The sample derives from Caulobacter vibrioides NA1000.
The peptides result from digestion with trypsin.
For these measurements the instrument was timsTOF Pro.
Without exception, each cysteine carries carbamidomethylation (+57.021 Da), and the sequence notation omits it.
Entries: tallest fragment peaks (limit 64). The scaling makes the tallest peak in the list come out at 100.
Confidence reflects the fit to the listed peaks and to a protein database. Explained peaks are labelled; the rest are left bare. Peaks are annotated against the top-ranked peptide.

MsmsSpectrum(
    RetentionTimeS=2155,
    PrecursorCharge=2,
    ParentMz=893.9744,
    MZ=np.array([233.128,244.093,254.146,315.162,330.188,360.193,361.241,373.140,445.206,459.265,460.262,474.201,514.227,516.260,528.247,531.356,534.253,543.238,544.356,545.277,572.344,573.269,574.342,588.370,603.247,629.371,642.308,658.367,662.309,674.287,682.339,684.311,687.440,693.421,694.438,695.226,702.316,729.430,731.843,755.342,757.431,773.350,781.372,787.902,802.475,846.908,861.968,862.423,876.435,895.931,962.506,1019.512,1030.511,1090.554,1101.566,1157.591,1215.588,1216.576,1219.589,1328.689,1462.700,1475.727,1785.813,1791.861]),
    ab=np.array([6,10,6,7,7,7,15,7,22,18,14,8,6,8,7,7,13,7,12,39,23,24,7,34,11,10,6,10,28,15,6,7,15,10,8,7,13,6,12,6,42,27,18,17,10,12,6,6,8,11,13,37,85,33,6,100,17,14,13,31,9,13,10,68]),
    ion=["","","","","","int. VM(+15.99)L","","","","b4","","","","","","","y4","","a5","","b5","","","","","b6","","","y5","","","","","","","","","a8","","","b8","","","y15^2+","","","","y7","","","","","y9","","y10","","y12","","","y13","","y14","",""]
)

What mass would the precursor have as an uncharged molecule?
M = (m/z − 1.00728) × 2 = 1785.934 Da.

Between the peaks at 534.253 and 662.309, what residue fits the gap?
It works out to 128.056, which fits glutamine (Q) (residue mass 128.059).

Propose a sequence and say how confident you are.
IVVM(+15.99)LGGAPASIQTEER (0.99)

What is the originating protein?
Aminopeptidase (CCNA_02933, A0A0H3CBT6), residues 181 to 197.

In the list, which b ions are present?
b4, b5, b6 and b8.

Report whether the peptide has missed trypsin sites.
No site was missed.